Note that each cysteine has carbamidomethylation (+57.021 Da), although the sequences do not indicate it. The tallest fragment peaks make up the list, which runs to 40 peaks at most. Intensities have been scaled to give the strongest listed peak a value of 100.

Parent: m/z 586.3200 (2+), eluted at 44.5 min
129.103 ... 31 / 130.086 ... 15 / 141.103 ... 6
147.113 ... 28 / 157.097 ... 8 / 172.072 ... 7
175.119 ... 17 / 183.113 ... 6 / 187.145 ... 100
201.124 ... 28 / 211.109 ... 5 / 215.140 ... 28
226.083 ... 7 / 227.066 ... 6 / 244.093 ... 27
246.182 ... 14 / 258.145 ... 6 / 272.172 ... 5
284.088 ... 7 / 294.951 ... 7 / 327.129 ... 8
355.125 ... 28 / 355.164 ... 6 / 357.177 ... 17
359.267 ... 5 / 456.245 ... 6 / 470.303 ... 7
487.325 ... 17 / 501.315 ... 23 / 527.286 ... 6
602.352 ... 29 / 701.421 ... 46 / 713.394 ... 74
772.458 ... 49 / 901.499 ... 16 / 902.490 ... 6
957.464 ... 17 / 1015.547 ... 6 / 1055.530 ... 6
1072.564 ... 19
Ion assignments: 147.113 -> y1 +K | 246.182 -> y2 +V | 359.267 -> y3 +L | 487.325 -> y4 +Q | 602.352 -> y5 +D | 701.421 -> y6 +V | 772.458 -> y7 +A | 901.499 -> y8 +E | 1015.547 -> y9 +N | 1072.564 -> y10 +G | 157.097 -> b2 +VG | 130.086 -> y1-NH3 | 470.303 -> y4-NH3 | 1055.530 -> y10-NH3 | 129.103 -> a2 | 357.177 -> internal DQL | 456.245 -> internal VDQL
Proposed peptides: {"VGNEAVDQLVK": "very strong"}
Theoretical neutral mass: 1170.6245 Da; Mass error: +0.8 ppm; Share of listed intensity explained: 43%; Bonds covered: 10 of 10; Organism: Homo sapiens

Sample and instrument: The sample was prepared from Homo sapiens. Fragmented using HCD.